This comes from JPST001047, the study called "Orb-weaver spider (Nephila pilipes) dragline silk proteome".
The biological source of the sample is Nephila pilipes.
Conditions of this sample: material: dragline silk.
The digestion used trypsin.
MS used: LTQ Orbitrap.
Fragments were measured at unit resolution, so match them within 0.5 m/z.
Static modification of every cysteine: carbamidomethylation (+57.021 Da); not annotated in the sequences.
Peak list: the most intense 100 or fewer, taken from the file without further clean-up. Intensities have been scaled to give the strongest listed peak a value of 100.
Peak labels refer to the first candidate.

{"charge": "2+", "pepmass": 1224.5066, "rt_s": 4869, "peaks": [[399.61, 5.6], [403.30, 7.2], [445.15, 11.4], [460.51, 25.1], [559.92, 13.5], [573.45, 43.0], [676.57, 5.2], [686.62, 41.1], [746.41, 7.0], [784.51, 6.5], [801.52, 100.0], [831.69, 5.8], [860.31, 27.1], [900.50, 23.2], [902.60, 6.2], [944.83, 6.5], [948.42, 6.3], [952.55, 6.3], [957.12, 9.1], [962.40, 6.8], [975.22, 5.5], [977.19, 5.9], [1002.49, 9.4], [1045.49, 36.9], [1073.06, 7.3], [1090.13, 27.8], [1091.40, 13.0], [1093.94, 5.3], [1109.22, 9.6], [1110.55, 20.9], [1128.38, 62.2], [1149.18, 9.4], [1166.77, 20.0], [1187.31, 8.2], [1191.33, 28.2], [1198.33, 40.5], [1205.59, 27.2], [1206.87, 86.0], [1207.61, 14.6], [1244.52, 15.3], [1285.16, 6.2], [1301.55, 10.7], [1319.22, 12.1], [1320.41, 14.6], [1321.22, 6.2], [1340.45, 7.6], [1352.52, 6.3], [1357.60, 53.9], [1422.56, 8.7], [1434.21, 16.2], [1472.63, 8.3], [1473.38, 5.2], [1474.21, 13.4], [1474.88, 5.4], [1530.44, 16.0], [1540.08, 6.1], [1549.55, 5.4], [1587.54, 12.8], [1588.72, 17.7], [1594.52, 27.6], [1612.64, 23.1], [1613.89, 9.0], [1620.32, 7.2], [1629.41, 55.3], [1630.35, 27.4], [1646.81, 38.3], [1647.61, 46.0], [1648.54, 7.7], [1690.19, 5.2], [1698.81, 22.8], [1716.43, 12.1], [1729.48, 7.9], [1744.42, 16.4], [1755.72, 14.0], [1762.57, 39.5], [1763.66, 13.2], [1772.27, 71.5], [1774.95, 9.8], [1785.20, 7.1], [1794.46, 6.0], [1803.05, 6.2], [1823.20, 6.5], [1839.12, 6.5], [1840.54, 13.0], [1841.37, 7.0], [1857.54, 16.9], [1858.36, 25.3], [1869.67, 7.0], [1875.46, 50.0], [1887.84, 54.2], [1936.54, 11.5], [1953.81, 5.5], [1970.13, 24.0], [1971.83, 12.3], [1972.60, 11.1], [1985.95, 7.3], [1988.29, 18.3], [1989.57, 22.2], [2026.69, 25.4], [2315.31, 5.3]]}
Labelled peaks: 403.30 = y3 | 460.51 = y4 | 573.45 = y5 | 686.62 = y6 | 801.52 = y7 | 900.50 = y8 | 1128.38 = y10 | 1357.60 = y12 | 1472.63 = y13 | 1587.54 = y14 | 1887.84 = y17 | 1045.49 = y19^2 | 1091.40 = b10 | 1205.59 = b11 | 1320.41 = b12 | 1647.61 = b15 | 1762.57 = b16 | 1875.46 = b17 | 784.51 = y7-NH3 | 1110.55 = y10-H2O | 1698.81 = y15-NH3 | 1755.72 = y16-NH3 | 1869.67 = y17-H2O | 1985.95 = y18-NH3 | 1187.31 = b11-H2O | 1530.44 = b14-H2O | 1971.83 = b18-NH3 | 948.42 = a9 | 1321.22 = b12 13C | 1648.54 = b15 13C | 1763.66 = b16 13C
Candidates:
1) DN[Deamidated]QSDN[Deamidated]GQDDNDNNVDILGDLR (0.25)
2) DNQSDN[Deamidated]GQDDN[Deamidated]DNNVDILGDLR (0.20)
3) DNQSDN[Deamidated]GQ[Deamidated]DDNDNNVDILGDLR (0.15)
4) DNQ[Deamidated]SDN[Deamidated]GQDDNDNNVDILGDLR (0.10)
Positional isomers that this scan does not fully resolve.